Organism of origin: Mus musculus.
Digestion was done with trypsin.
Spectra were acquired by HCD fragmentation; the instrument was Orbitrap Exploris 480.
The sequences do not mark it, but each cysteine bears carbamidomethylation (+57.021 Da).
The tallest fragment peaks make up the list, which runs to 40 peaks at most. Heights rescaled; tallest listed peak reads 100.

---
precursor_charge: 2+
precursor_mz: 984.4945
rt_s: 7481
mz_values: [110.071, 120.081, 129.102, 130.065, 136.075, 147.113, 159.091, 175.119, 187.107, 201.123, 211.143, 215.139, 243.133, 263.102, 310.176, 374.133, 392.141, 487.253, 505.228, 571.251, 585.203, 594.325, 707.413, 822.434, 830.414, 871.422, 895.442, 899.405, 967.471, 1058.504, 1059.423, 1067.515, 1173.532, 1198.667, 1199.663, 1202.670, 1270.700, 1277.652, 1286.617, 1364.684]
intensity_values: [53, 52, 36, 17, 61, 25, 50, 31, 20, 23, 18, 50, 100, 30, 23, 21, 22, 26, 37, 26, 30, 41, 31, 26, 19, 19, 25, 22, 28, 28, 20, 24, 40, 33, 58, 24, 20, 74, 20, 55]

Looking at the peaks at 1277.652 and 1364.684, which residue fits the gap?
The gap equals 87.032 and corresponds to serine (S), which has a residue mass of 87.032.

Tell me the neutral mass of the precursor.
Using (m/z − 1.00728) × 2, the mass is 1966.974 Da.

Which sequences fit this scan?
* LEFDVSPLNMDIGQVYK (confidence 0.99)

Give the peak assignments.
y1 +K 147.11 | y2 +Y 310.18 | y5 +GQV 594.33 | y6 +I 707.41 | y7 +D 822.43 | y9 +NM 1067.52 | y11 +PL 1277.65 | y12 +S 1364.68 | b2 +LE 243.13 | b4 +FD 505.23 | y1-H2O 129.10 | a2 215.14 | internal VS 187.11 | internal PL 211.14 | internal FD 263.10 | internal PLNMD 571.25 | imm. F 120.08 | imm. Y 136.08